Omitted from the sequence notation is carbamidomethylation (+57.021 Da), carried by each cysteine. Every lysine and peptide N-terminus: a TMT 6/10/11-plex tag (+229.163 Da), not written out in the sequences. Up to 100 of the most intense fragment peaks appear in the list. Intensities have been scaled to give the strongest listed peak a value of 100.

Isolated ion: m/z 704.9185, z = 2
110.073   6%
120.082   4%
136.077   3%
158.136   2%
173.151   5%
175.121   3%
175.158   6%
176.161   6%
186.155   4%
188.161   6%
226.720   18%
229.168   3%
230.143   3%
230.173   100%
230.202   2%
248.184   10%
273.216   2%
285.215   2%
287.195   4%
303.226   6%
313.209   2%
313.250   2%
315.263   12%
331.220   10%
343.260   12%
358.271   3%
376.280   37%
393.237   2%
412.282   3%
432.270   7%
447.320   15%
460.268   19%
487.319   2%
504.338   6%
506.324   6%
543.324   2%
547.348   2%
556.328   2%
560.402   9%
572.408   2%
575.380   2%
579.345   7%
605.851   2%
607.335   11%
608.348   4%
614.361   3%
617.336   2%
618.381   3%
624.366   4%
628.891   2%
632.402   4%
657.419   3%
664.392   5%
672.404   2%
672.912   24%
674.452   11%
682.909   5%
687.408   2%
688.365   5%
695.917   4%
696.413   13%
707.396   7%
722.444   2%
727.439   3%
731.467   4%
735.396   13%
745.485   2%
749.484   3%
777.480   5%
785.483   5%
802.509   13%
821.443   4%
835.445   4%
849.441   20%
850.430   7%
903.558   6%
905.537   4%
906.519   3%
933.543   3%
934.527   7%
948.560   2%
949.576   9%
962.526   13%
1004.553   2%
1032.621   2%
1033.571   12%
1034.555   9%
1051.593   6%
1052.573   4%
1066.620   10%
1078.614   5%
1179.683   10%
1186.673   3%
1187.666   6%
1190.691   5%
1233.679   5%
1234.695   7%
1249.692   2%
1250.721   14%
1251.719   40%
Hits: {"TEFQNLAK": "very strong"}
Modifications: only the fixed ones
Monoisotopic mass: 1407.8128 Da
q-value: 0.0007
Protein match: Dehydrodolichyl diphosphate synthase 2 (At5g58770, Q56Y11)
Location: 155-162
Species: Arabidopsis thaliana
Precursor neutral mass: 1407.822 Da
Residues whose order the peaks leave open: none
Annotated peaks: 230.17 intact tag; 376.28 y1; 849.44 b5; 460.27 b2; 447.32 y2; 962.53 b6; 735.40 b4; 696.41 prec-NH3^2; 802.51 y5; 1033.57 b7; 607.34 b3; 674.45 y4; 331.22 b1; 560.40 y3; 949.58 y6; 934.53 a6; 850.43 b5+i; 707.40 a4; 432.27 a2; 579.35 a3; 303.23 a1; 1078.61 y7; 785.48 y5-NH3; 120.08 immonium F; 695.92 prec-H2O^2; 608.35 b3+i; 821.44 a5; 657.42 y4-NH3; 358.27 y1-H2O

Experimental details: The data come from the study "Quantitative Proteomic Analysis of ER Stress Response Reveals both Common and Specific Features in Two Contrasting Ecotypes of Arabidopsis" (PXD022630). The sample was obtained from Arabidopsis thaliana. Sample conditions: material: whole seedlings. Proteolysis: trypsin. Mass spectrometer Q Exactive, fragmentation HCD.